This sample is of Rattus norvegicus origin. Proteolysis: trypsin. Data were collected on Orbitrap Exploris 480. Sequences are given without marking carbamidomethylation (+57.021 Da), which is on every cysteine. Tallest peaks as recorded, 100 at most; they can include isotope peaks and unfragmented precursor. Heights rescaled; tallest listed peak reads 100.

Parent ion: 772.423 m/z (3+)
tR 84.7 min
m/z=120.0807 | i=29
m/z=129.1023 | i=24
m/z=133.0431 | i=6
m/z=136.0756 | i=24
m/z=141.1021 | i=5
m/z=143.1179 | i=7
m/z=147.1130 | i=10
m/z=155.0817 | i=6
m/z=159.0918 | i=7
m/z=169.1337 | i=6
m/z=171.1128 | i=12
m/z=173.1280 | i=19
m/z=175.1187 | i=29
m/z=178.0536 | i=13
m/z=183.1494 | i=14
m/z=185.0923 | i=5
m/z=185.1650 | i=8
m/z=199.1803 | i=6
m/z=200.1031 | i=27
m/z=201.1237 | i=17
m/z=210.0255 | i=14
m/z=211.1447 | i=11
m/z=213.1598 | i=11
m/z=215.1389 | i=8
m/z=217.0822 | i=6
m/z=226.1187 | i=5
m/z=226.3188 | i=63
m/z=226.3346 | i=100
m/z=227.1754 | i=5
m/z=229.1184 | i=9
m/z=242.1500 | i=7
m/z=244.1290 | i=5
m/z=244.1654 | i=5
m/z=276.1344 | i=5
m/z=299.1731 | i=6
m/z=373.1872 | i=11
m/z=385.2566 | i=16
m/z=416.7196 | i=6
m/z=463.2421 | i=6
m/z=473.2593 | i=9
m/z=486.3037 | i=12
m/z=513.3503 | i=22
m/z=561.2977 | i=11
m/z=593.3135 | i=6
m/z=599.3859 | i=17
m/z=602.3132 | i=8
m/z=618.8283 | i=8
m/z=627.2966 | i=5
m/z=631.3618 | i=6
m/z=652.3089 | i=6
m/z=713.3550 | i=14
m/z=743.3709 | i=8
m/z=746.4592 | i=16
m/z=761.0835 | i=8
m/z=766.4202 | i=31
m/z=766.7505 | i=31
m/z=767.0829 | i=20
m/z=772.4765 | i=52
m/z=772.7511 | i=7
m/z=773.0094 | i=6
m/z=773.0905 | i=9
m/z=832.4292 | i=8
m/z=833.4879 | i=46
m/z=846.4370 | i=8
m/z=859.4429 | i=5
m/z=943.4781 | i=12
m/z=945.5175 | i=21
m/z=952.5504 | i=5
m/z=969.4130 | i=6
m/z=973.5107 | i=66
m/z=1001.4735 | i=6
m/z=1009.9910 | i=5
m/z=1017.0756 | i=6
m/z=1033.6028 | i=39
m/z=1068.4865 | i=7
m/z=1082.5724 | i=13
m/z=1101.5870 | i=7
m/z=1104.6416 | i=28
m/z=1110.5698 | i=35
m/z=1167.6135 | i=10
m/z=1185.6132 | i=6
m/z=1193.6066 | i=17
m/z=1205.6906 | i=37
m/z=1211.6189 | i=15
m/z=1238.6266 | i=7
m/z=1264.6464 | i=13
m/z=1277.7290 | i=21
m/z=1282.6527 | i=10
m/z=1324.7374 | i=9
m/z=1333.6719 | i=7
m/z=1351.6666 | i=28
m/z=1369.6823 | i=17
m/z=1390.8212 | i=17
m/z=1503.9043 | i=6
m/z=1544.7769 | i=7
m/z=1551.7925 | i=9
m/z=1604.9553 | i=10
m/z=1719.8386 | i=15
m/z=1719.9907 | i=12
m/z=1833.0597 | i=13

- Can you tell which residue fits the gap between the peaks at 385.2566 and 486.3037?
  The spacing of 101.0471 matches threonine (T), whose residue mass is 101.0477.

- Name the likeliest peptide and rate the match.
  1. LGAAERDFIHTASLSFLTPLR (prob. 99%)

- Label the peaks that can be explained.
  120.0807,immonium F
143.1179,a2
171.1128,b2
173.1280,internal SL-CO
175.1187,y1
183.1494,internal PL-CO
200.1031,internal GAA
201.1237,internal SL
211.1447,internal PL
215.1389,internal LT
242.1500,b3
385.2566,y3
486.3037,y4
599.3859,y5
713.3550,b7
746.4592,y6
766.4202,parent-H2O+++
766.7505,parent-H2O+++ iso1
767.0829,parent-H2O+++ iso2
833.4879,y7
945.5175,a9
973.5107,b9
1033.6028,y9
1082.5724,a10
1101.5870,y20++
1104.6416,y10
1110.5698,b10
1193.6066,b11-H2O
1205.6906,y11
1211.6189,b11
1264.6464,b12-H2O
1282.6527,b12
1324.7374,y12-H2O
1351.6666,b13-H2O
1369.6823,b13
1551.7925,b15-H2O

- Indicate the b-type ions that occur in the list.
  b2, b3, b7, b9, b10, b11, b12 and b13.

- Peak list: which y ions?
  y1, y3, y4, y5, y6, y7, y9, y10, y11 and y20.

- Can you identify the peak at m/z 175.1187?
  Ion y1 is the peak at m/z 175.1187: the last residue (R), charge 1+.

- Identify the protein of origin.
  Endophilin-B2 (Sh3glb2, Q5PPJ9), residues 125 to 145.